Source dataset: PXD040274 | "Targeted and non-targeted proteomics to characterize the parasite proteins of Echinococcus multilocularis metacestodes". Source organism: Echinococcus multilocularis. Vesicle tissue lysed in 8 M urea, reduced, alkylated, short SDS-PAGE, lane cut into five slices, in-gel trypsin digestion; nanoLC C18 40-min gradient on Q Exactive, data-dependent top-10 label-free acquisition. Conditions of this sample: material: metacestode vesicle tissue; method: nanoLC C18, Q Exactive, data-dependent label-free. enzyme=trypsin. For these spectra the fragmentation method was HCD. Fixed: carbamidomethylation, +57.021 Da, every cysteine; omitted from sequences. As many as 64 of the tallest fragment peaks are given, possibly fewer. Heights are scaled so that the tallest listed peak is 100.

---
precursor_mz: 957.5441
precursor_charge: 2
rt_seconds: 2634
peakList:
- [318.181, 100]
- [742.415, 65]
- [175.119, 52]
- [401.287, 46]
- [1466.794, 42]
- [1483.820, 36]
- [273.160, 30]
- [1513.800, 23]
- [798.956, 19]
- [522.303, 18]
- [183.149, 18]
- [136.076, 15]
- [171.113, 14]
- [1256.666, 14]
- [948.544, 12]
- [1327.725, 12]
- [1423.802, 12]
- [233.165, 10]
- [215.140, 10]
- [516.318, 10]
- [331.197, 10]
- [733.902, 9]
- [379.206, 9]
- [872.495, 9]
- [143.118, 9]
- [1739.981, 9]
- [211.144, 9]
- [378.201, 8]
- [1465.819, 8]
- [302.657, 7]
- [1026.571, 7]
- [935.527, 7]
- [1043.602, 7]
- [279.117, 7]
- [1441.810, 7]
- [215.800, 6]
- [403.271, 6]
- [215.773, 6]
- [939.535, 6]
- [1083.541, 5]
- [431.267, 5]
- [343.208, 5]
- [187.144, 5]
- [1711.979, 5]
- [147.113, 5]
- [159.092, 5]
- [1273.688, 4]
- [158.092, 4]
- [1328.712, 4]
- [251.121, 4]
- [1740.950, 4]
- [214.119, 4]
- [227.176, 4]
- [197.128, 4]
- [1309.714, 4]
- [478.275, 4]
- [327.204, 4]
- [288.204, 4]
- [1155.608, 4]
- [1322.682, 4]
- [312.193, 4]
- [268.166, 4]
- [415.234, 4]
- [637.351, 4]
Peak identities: 175.119 = y1 +R | 288.204 = y2 +L | 401.287 = y3 +L | 516.318 = y4 +D | 1043.602 = y9 | 522.303 = y9^2+ | 1273.688 = y11 +TE | 637.351 = y11^2+ | 1483.820 = y13 +PI | 742.415 = y13^2+ | 798.956 = y14^2+ +I | 872.495 = y15^2+ +F | 171.113 = b2 +GL | 318.181 = b3 +F | 431.267 = b4 +I | 1513.800 = b14 | 1739.981 = b16 +LL | 158.092 = y1-17 | 939.535 = y8-17 | 1026.571 = y9-17 | 1155.608 = y10-17 | 1256.666 = y11-17 | 1465.819 = y13-18 | 1466.794 = y13-17 | 733.902 = y13-17^2+ | 143.118 = a2 | 403.271 = a4 | 1711.979 = a16 | 948.544 = p-18^2+ | 183.149 = int. IP-28 | 187.144 = int. IT-28 | 197.128 = int. IT-18 | 211.144 = int. IP | 215.140 = int. IT | 227.176 = int. LL | 312.193 = int. PIT
Possible peptides:
1. GLFIPITESGNIRDLLR	confident, 99%
Formula: C86H144N24O25 | Theoretical neutral mass: 1913.0734 Da | Precursor mass error: +0.1 ppm | Share of listed intensity explained: 75% | Bond coverage: 9 of 16 | Protein match: Malic enzyme (EmuJ_001145700, A0A068YNF1) | Protein positions: 185-201 | Species: Echinococcus multilocularis | Residues the ladder does not order: G1-L2, P5-I6, T7-E8, S9-R13